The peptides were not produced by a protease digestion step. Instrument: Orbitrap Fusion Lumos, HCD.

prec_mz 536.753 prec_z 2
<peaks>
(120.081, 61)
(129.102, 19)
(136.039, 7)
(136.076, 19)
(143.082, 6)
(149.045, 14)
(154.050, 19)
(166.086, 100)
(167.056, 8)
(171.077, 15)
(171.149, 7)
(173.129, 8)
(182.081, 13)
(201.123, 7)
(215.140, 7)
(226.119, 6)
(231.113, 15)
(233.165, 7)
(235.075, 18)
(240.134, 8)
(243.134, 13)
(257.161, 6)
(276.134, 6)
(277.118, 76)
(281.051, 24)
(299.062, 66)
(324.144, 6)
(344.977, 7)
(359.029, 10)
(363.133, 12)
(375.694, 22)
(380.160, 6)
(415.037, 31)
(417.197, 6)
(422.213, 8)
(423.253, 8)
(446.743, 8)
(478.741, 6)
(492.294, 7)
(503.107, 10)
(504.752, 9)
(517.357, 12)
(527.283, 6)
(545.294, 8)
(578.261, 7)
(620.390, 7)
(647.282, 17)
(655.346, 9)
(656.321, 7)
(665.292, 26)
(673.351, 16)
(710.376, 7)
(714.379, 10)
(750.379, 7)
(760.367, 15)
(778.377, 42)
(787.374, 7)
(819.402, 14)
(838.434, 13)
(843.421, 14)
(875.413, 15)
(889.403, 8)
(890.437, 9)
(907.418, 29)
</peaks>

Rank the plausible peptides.
#1 SM[Oxidation]QKSSLEF, probability 99%

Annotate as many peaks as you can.
166.09 = y1 | 277.12 = y2-H2O | 120.08 = imm F | 778.38 = b7 | 907.42 = b8 | 665.29 = b6 | 235.08 = b2 | 647.28 = b6-H2O | 760.37 = b7-H2O | 171.08 = b2-CH4SO | 843.42 = b8-CH4SO | 243.13 = int LE | 838.43 = y7 | 363.13 = b3 | 714.38 = b7-CH4SO | 504.75 = p-CH4SO^2+ | 889.40 = b8-H2O | 173.13 = int SL-CO | 710.38 = y6 | 750.38 = a7 | 201.12 = int SL | 215.14 = int LE-CO | 578.26 = b5 | 417.20 = int SSLE | 257.16 = int QK | 324.14 = b6-H2O^2+

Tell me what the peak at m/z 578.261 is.
Ion: b5. m/z: 578.261. Corresponds to the first 5 residues (SMQKS), charge 1+.

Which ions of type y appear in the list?
y1, y6 and y7.

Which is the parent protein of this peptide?
XIAP-associated factor 1 (XAF1, Q6GPH4), residues 65 to 73.